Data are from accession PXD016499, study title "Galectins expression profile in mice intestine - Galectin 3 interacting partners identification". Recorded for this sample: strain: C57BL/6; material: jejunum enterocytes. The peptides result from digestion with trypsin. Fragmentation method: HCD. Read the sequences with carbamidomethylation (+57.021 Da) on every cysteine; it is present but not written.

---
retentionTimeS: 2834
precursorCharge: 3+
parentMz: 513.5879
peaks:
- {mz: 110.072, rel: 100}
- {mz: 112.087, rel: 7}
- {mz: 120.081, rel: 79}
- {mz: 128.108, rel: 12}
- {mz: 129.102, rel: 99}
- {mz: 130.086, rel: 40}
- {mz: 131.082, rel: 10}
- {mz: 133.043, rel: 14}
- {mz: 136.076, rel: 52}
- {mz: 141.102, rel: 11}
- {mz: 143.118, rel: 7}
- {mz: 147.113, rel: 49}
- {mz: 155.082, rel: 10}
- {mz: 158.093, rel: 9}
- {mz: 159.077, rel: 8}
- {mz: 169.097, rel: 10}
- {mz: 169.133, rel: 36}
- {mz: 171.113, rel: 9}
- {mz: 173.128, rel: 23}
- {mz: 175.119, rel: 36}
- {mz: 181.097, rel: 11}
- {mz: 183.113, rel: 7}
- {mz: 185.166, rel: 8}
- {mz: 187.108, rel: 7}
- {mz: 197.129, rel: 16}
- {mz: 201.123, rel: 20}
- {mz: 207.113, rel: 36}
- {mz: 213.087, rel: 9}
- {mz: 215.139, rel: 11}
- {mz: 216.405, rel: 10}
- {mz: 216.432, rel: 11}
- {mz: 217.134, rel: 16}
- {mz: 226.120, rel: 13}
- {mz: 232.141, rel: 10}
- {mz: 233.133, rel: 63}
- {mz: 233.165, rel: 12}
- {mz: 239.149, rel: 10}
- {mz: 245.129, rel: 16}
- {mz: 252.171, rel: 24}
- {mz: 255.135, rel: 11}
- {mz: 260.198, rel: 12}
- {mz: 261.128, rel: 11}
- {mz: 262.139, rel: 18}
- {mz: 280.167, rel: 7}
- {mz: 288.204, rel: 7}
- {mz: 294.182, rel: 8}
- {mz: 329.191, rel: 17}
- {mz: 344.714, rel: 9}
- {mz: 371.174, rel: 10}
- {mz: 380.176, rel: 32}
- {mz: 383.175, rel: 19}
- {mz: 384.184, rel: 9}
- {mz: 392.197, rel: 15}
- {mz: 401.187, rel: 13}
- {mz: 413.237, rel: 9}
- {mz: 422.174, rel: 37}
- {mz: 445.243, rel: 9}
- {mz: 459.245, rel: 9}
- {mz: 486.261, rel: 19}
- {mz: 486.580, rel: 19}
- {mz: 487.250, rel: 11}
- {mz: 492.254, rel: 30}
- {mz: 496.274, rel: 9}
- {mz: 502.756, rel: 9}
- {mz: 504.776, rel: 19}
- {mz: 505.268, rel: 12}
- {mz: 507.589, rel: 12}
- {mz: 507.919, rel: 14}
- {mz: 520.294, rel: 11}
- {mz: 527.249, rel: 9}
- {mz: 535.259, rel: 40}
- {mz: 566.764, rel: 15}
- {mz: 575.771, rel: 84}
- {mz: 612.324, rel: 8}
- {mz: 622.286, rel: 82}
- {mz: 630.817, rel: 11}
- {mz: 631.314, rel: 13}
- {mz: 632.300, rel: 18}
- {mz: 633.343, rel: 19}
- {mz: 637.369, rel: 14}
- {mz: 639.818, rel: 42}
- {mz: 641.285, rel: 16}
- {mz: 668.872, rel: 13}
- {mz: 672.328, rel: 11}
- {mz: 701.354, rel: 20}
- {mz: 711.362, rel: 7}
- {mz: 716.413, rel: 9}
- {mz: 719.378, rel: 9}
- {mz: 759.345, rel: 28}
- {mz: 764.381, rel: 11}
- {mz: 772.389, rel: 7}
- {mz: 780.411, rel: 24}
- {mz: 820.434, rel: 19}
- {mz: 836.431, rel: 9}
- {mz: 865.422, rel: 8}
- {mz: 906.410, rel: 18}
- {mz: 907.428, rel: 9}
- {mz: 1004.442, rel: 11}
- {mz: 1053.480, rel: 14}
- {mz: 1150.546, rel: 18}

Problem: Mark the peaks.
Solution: [(147.11, "y1"), (262.14, "y2"), (422.17, "y3"), (535.26, "y4"), (622.29, "y5"), (759.35, "y6"), (380.18, "y6 2+"), (906.41, "y7"), (1053.48, "y8"), (527.25, "y8 2+"), (1150.55, "y9"), (575.77, "y9 2+"), (384.18, "y9 3+"), (639.82, "y10 2+"), (261.13, "b2"), (633.34, "b5"), (780.41, "b6"), (459.25, "b7 2+"), (502.76, "b8 2+"), (129.10, "y1-H2O"), (130.09, "y1-NH3"), (371.17, "y6-H2O 2+"), (566.76, "y9-H2O 2+"), (630.82, "y10-H2O 2+"), (631.31, "y10-NH3 2+"), (197.13, "b2-CH4SO"), (716.41, "b6-CH4SO"), (233.13, "a2"), (492.25, "precursor-CH4SO 3+"), (507.59, "precursor-H2O 3+"), (507.92, "precursor-NH3 3+"), (173.13, "internal SL-CO"), (183.11, "internal SL-H2O"), (201.12, "internal SL"), (217.13, "internal PF-CO"), (245.13, "internal PF"), (392.20, "internal PFF"), (520.29, "internal KPFF"), (110.07, "H immonium"), (120.08, "F immonium"), (133.04, "C(cam) immonium")]

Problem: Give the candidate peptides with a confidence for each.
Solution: M[Oxidation]IKPFFHSLCDK
Est. probability: 99%